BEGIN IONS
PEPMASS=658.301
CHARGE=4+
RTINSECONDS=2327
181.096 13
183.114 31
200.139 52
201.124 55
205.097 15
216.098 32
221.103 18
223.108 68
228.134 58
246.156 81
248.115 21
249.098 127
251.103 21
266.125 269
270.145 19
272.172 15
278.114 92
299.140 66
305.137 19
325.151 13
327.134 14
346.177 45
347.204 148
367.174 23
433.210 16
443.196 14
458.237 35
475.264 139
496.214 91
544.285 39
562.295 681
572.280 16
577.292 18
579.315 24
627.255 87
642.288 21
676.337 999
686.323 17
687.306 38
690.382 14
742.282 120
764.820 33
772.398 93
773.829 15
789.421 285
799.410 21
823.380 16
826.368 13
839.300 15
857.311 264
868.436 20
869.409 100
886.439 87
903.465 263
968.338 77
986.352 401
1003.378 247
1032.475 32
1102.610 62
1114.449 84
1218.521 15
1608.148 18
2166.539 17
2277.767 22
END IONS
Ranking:
  HQTEMDDEKSLSYYNLNSQTAR: almost certain, 99%
Monoisotopic mass: 2629.1715 Da | Backbone bonds with an ion: 15 of 21 | Precursor neutral mass: 2629.175 Da | Order not shown by the fragments: H1-Q2, S10-Y14, A21-R22
Ion assignments: 676.337 [y6]; 562.295 [y5]; 986.352 [b8]; 789.421 [y7]; 266.125 [b2]; 857.311 [b7]; 903.465 [y8]; 347.204 [y3]; 475.264 [y4]; 249.098 [b2-NH3]; 742.282 [b6]; 772.398 [y7-NH3]; 278.114 [int(YN)]; 496.214 [b4]; 886.439 [y8-NH3]; 627.255 [b5]; 1114.449 [b9]; 246.156 [y2]; 968.338 [b8-H2O]; 223.108 [int(SY-CO)]; 299.140 [int(YY-CO)]; 228.134 [int(NL)]; 201.124 [int(SL)]; 200.139 [int(NL-CO)]; 544.285 [y5-H2O]; 458.237 [y4-NH3]; 216.098 [int(SQ)]; 183.114 [int(SL-H2O)]; 367.174 [b3]; 251.103 [int(SY)]; 248.115 [b2-H2O]; 773.829 [b13-H2O++]; 839.300 [b7-H2O]; 327.134 [int(YY)]

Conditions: Sample species: Schistosoma mansoni. Experimental condition: material: esophageal fragment; time: adult, 45 days after mouse infection. Protease: trypsin.